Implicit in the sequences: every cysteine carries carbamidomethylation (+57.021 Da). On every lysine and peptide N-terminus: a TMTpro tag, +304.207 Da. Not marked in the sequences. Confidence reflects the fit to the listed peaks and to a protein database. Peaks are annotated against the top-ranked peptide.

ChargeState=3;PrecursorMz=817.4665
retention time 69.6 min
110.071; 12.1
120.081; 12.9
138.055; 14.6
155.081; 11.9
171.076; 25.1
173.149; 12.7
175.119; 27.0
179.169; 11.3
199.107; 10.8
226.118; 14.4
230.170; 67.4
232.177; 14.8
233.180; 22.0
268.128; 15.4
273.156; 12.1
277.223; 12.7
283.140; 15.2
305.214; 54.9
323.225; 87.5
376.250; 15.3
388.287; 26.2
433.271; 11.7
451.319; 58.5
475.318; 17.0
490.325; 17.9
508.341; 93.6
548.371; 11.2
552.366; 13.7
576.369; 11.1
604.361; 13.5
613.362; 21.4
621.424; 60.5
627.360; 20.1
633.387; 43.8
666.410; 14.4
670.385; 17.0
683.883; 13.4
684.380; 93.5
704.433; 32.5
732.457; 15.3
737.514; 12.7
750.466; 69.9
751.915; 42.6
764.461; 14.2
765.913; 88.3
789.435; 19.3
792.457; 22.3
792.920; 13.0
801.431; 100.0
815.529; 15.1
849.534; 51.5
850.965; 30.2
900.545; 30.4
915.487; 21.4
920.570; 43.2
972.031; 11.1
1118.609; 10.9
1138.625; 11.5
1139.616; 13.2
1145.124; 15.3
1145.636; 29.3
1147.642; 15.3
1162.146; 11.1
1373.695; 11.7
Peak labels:
  801.43 b8²⁺
  508.34 y2
  684.38 b6²⁺
  765.91 b7²⁺
  750.47 y4
  621.42 y3
  451.32 y1
  305.21 cleaved tag
  849.53 y5
  920.57 y6
  850.97 b9²⁺
  915.49 b10²⁺
  627.36 b5²⁺
  490.33 b3²⁺
  732.46 y4-H2O
  792.92 b8-NH3²⁺
  737.51 b1
  972.03 b11²⁺
Candidate sequences: {"KLENCNYAVELGK": "probable", "KIENCNYAVELGK": "unlikely"}
Elemental formula: C90[13C]21H183N21[15N]6O31S | Calculated monoisotopic mass: 2449.3821 Da | Stretches of unproven order: L2-E3, N4-C5

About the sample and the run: The specimen is from Homo sapiens. Peptides were produced with trypsin as the protease. Mass spectrometer: Orbitrap Exploris 480. Fragmentation method: HCD.